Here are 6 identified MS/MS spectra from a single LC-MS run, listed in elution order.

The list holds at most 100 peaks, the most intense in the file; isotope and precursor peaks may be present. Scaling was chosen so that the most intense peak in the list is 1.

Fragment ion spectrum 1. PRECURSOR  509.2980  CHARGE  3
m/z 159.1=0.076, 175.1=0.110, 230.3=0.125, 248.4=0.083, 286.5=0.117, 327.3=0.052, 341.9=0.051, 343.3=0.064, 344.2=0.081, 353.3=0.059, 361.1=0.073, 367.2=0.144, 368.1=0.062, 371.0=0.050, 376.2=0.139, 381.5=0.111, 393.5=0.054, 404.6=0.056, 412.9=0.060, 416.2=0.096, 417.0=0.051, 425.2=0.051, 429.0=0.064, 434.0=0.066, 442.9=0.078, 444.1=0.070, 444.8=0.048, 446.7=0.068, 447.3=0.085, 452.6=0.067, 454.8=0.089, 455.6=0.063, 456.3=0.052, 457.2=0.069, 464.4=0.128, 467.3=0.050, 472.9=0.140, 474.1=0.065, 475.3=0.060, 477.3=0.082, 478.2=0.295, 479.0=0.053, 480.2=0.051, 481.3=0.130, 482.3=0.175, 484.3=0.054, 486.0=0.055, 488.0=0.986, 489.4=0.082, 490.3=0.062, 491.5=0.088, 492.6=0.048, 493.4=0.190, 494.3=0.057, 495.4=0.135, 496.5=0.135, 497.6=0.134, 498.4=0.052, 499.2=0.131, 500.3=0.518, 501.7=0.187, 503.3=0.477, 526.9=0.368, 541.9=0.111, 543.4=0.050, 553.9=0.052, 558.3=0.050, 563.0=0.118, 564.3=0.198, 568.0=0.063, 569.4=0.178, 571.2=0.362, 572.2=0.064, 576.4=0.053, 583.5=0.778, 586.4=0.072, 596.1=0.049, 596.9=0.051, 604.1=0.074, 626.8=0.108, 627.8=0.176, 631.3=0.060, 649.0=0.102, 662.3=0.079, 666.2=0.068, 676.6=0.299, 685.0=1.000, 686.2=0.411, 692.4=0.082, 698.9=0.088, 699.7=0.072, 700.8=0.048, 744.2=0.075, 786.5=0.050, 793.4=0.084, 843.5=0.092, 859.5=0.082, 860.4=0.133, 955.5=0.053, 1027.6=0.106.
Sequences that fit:
1. (tmt)-LRPSGGSAPIWR - 99%
Protein match: Uncharacterized protein (PAPYR_86, A0ABQ8UVH6)
Labelled peaks:
159.1,imm(W)
175.1,y1+
344.2,y2-NH3+
361.1,y2+
442.9,b7++
478.2,b8++
481.3,b2-H2O+
482.3,b2-NH3+
499.2,b2+
503.3,precursor-H2O+++
526.9,b9++
571.2,y4+
572.2,y4+ iso1
583.5,b10++
676.6,b11++
786.5,y7+
843.5,y8+
955.5,b8+
1027.6,y10+

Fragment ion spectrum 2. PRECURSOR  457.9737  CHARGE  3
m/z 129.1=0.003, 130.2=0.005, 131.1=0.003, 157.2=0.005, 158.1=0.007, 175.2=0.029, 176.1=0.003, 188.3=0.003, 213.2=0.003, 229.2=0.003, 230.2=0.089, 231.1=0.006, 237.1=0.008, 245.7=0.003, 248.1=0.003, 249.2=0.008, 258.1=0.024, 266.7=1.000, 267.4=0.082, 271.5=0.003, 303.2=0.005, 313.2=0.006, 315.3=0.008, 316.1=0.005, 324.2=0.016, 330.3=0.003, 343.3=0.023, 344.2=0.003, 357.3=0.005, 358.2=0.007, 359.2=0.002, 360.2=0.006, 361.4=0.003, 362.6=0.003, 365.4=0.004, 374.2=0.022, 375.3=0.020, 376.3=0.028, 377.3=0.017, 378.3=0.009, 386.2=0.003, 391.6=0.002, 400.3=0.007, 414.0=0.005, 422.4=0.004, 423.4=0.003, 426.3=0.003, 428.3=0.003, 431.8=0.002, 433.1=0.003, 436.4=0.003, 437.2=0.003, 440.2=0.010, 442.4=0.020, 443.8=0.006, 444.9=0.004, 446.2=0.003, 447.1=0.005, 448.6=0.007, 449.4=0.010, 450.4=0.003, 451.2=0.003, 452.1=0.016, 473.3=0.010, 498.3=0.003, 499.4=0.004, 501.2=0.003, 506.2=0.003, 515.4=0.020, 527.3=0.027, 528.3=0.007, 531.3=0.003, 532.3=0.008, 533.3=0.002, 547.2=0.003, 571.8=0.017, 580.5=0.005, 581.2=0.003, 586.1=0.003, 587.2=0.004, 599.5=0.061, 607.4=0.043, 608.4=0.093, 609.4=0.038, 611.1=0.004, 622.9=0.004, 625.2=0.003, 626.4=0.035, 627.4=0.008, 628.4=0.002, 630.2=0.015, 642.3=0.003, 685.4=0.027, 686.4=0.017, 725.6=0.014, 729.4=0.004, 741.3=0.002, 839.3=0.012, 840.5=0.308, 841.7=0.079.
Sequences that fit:
1. (tmt)-LLAVVDK(tmt)R - 99%
Protein match: Glutamate dehydrogenase (PAPYR_6291, A0ABQ8UHX7)
Labelled peaks:
175.2,y1+
266.7,y2++
343.3,b1+
374.2,y4++
527.3,b3+
528.3,b3+ iso1
599.5,b7++
608.4,b4-H2O+
609.4,b4-H2O+ iso1
626.4,b4+
627.4,b4+ iso1
840.5,b6+
841.7,b6+ iso1

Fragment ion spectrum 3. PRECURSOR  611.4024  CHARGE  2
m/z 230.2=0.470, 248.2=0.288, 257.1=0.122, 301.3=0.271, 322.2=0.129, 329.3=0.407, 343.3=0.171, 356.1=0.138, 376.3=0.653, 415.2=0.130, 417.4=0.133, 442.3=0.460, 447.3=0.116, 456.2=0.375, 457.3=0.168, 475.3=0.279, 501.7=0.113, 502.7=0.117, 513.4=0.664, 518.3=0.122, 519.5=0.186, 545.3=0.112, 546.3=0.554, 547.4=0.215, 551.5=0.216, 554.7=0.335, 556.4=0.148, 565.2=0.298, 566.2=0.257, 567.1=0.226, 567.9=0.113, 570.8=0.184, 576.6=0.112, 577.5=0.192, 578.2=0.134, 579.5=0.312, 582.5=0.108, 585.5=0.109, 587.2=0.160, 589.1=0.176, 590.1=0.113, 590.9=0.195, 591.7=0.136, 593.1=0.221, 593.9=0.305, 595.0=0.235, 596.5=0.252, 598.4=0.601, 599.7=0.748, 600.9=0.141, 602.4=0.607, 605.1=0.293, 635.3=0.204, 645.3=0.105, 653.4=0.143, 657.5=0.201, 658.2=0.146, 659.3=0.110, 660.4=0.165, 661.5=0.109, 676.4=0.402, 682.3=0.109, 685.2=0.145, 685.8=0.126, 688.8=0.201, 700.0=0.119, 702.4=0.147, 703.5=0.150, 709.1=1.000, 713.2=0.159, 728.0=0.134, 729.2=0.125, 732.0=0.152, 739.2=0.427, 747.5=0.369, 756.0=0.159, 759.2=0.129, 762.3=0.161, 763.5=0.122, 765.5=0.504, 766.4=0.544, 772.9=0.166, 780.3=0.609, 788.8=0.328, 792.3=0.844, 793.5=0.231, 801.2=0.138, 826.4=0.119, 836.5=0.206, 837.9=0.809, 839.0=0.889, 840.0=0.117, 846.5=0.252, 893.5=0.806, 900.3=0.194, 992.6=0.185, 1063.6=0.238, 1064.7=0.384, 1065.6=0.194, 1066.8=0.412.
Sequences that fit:
1. (tmt)-VLAYAVK(tmt) - 99%
Protein match: Flagellar associated protein (PAPYR_9295, A0ABQ8U8S0)
Labelled peaks:
301.3,a1+
329.3,b1+
376.3,y1+
442.3,b2+
475.3,y2+
513.4,b3+
546.3,y3+
547.4,y3+ iso1
602.4,precursor-H2O++
676.4,b4+
747.5,b5+
780.3,y5+
846.5,b6+
893.5,y6+

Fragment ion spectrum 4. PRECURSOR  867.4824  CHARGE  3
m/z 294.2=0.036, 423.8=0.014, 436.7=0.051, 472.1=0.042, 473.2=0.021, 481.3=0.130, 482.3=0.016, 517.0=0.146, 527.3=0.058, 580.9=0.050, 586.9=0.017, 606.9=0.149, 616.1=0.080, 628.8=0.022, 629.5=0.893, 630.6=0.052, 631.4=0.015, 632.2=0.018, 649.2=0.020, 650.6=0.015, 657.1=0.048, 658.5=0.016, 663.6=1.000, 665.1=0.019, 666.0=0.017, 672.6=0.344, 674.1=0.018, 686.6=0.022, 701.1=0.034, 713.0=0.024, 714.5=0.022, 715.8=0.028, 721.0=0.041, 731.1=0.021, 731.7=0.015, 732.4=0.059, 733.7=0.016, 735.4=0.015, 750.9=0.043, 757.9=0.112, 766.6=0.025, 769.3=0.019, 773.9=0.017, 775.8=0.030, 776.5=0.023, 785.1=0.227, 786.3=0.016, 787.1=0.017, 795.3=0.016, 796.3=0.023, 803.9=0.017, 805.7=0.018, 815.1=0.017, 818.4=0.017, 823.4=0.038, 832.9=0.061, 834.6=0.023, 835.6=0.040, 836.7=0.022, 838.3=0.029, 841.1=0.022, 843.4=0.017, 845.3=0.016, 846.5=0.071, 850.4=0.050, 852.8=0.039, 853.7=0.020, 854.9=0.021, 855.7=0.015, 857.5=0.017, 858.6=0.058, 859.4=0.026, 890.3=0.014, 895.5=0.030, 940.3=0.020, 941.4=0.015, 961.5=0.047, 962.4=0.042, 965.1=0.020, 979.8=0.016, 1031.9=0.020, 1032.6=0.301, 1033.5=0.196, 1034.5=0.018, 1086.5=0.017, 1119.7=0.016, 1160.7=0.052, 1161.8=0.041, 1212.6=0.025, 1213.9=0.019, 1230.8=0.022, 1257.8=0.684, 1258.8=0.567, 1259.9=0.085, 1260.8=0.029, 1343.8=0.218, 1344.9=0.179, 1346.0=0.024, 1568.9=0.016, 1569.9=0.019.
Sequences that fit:
1. (tmt)-EIPYTGAAPTLPPPAPTGLPAPSR - 90%
Protein match: Major facilitator superfamily (MFS) profile domain-containing protein (PAPYR_9444, A0ABQ8UDY6)
Labelled peaks:
481.3,b7++
517.0,b8++
527.3,y5+
580.9,y12++
606.9,b10-H2O++
616.1,b10++
629.5,y13++
672.6,b11++
714.5,b4-H2O+
721.0,b12++
732.4,b4+
785.1,y16++
895.5,y9+
961.5,b7+
1032.6,b8+
1033.5,b8+ iso1
1160.7,y12+
1161.8,y12+ iso1
1230.8,b10+
1257.8,y13+
1258.8,y13+ iso1
1343.8,b11+
1344.9,b11+ iso1
1568.9,y16+
1569.9,y16+ iso1

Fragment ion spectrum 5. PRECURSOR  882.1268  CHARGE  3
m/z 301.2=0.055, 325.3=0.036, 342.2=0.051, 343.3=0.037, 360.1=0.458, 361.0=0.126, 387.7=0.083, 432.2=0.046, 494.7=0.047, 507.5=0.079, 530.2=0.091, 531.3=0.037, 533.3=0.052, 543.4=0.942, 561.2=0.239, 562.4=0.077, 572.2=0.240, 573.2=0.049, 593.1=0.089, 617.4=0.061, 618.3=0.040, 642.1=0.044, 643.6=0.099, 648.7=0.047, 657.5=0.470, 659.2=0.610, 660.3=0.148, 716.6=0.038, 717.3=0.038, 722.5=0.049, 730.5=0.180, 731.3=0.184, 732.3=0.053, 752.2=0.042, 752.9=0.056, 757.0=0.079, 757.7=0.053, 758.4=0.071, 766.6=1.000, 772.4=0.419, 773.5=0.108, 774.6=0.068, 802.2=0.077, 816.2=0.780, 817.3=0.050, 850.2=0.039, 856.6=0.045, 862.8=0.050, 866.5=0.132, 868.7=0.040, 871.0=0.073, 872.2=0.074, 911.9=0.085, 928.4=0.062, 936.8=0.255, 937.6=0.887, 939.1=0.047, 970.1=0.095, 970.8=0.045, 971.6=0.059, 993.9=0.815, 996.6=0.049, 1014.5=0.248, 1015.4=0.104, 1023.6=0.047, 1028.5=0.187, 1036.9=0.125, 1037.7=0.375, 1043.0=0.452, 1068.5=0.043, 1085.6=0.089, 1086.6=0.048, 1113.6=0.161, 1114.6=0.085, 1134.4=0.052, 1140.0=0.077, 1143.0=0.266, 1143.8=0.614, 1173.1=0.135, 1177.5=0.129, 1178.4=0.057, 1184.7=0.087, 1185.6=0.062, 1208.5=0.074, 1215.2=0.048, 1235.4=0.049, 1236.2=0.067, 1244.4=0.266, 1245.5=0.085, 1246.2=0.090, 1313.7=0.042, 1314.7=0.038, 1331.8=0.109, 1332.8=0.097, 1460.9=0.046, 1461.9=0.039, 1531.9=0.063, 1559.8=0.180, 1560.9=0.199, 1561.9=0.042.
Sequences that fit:
1. (tmt)-AMEGRPVDVEFAVELLSPDQGR - 99%
Protein match: Phosphoenolpyruvate synthase (PAPYR_4885, A0ABQ8UKY7)
Labelled peaks:
301.2,b1+
342.2,y3-H2O+
360.1,y3+
361.0,y3+ iso1
387.7,b5++
432.2,b2+
533.3,a3+
543.4,b8++
561.2,b3+
562.4,b3+ iso1
572.2,y5+
573.2,y5+ iso1
593.1,y11++ or b9++
657.5,b10++
659.2,y6+
660.3,y6+ iso1
731.3,y13++ or b11++
766.6,b12++
772.4,y7+
773.5,y7+ iso1
816.2,b13++
936.8,b15++
993.9,b16++
1014.5,y9+
1015.4,y9+ iso1
1028.5,b17-NH3++ or b17-H2O++
1036.9,b17++
1043.0,y19++
1068.5,b8-NH3+
1085.6,b8+ or b18++
1113.6,y10+
1114.6,y10+ iso1
1143.0,b19++
1173.1,y21++
1184.7,y11+ or b9+
1313.7,b10+
1314.7,b10+ iso1
1331.8,y12+
1332.8,y12+ iso1
1531.9,b12+
1559.8,y14+
1560.9,y14+ iso1

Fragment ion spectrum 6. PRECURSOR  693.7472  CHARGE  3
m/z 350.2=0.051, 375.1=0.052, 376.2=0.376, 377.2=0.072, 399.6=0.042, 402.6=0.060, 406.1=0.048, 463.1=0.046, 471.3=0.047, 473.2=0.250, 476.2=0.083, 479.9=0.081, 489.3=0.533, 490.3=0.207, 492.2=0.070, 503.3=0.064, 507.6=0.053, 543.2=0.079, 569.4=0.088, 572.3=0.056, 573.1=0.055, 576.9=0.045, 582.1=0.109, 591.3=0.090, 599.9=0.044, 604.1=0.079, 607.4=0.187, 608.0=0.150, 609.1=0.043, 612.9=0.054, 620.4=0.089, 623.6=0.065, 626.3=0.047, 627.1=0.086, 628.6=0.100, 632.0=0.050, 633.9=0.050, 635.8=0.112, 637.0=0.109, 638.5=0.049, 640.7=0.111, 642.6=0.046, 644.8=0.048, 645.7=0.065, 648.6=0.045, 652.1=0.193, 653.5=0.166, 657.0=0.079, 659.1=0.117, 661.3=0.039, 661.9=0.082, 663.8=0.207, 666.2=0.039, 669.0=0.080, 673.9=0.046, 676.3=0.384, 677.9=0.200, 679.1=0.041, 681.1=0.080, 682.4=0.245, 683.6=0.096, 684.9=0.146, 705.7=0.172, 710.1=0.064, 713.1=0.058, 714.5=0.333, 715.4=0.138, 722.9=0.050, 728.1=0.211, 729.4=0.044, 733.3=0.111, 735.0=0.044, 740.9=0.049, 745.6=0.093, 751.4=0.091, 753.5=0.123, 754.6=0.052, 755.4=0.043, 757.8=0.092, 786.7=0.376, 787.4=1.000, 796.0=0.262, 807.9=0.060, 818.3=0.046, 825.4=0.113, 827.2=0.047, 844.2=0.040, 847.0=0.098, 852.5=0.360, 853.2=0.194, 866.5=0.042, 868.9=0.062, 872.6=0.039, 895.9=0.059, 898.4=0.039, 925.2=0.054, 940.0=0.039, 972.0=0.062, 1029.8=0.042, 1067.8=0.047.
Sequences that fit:
1. (tmt)-IGDAAAPIQFLTYLK(tmt) - 99%
Protein match: Thiol-disulfide oxidoreductase ResA (PAPYR_5178, A0ABQ8UI44)
Labelled peaks:
376.2,y1+
489.3,y2+
490.3,y2+ iso1
607.4,b10++
663.8,b11++
676.3,y9++
714.5,b12++
753.5,y4+
754.6,y4+ iso1
796.0,b13++
825.4,b7+
852.5,b14++
866.5,y5+

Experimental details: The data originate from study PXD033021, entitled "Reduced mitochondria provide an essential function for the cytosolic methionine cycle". Sample from Paratrimastix pyriformis. Protease for the digest: trypsin. The spectra come from Orbitrap Fusion, and fragmentation was by CID. Fragments were measured at unit resolution, so match them within 0.5 m/z.